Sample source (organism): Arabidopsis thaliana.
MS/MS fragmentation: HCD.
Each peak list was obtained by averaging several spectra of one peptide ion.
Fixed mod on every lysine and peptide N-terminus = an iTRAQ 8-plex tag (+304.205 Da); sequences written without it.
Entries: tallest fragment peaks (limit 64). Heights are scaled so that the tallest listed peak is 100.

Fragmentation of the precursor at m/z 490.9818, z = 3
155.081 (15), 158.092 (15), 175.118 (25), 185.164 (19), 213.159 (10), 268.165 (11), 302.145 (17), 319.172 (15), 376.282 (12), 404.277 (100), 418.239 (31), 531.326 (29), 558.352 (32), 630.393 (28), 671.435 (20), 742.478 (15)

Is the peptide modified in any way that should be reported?
No reportable modification.

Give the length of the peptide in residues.
Its length is 12 residues.

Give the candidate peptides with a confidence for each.
VPGLAVVIVGSR
Posterior probability: 99%

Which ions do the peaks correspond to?
ion	m/z
internal-PG	155.081
y1-NH3+	158.092
y1+	175.118
internal-VI-CO	185.164
internal-VI	213.159
internal-PGL	268.165
y3-NH3+	302.145
y3+	319.172
a1+	376.282
b1+	404.277
y4+	418.239
y5+	531.326
b3+	558.352
y6+	630.393
b4+	671.435
b5+	742.478

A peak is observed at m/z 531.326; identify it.
The signal at m/z 531.326 corresponds to y5+, namely the last 5 residues (IVGSR), charge 1+.